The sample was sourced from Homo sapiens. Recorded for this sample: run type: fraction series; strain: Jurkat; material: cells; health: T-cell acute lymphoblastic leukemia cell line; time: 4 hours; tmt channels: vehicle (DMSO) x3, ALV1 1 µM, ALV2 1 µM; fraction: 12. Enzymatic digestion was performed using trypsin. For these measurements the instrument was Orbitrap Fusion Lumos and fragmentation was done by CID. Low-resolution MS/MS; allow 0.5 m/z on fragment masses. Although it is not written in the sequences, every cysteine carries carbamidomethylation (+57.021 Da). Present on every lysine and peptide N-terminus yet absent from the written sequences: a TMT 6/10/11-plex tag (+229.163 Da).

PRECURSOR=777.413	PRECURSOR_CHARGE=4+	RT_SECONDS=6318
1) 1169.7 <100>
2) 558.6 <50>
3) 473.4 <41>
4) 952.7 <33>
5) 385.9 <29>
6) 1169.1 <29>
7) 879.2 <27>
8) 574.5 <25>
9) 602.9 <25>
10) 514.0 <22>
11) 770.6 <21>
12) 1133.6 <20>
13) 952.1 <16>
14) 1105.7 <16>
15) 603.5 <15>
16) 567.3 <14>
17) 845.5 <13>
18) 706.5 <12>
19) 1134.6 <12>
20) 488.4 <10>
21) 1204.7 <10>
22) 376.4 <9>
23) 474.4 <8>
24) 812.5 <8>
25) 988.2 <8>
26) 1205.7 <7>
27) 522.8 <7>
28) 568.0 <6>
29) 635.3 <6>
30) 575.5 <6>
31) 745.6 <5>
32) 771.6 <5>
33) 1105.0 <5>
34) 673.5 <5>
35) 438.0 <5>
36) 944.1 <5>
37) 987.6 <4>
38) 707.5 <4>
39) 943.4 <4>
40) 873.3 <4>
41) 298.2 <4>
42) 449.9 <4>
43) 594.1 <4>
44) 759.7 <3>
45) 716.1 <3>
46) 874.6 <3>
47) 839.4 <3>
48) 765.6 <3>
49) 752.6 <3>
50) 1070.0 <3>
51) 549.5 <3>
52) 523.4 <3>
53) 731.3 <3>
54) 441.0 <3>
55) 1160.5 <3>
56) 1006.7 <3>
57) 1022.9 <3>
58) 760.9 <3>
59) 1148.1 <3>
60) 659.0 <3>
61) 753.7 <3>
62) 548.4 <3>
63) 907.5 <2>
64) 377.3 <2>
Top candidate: MTPFPATSAAPEPHPSTSTAQPVTPK
Estimated probability: 99%
Chemical formula: C133[13C]8H222N32[15N]2O42S; Calculated mass: 3105.6211 Da; Intensity explained: 46%; Cleavages seen: 11 of 25; From protein: Mediator of DNA damage checkpoint protein 1 (MDC1, Q14676); Protein positions: 1115-1140; Organism: Homo sapiens; Neutral mass: 3105.623 Da; Stretches of unproven order: M1-F4, P5-A6, S8-A9, P11-A20
Annotated peaks: 376.4 y1 | 377.3 y1 M+1 | 385.9 y5²⁺ | 449.9 y6²⁺ | 473.4 y2 | 474.4 y2 M+1 | 488.4 b7²⁺ | 567.3 b9²⁺ | 574.5 y3 | 575.5 y3 M+1 | 602.9 y15³⁺ or b10²⁺ | 673.5 y4 | 706.5 b4 | 707.5 b4 M+1 | 752.6 y5-H2O | 770.6 y5 | 771.6 y5 M+1 | 874.6 b6 | 952.1 y16²⁺ | 987.6 y17²⁺ | 1105.0 b20²⁺ | 1133.6 b9 | 1134.6 b9 M+1 | 1169.1 b21²⁺ | 1204.7 b10 | 1205.7 b10 M+1